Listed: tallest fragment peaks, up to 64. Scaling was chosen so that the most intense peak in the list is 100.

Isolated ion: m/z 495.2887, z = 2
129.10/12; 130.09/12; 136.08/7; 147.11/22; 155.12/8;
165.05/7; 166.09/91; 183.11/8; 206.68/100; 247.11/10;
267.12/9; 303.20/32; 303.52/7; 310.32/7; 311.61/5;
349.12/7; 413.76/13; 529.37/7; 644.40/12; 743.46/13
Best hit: VM[Oxidation]VDLIGVK
Certainty: almost certain, 99%
PTMs: oxidation on M2
Theoretical neutral mass: 988.5627 Da
Precursor error: +0.1 ppm
Share of listed intensity explained: 33%
Bond coverage: 5 of 8
Fragment matches:
y3: 303.20
y1: 147.11
y7: 743.46
y1-H2O: 129.10
y1-NH3: 130.09
y6: 644.40
b2: 247.11
b2-CH4SO: 183.11
y5: 529.37

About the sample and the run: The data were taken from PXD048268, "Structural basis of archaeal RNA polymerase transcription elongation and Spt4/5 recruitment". Organism(s): Pyrococcus furiosus. Recorded for this sample: strain: HisOnly; material: His-tag affinity eluate from cell lysate; genotype: plasmid expressing 6xHis-tag only; treatment: pulldown bait: His-tag only (control); time: 12 hours growth; medium: half-strength SME with yeast extract, peptone, pyruvate; setting: 95 °C, anaerobic. Cleaved with trypsin. Spectrometer: Q Exactive HF.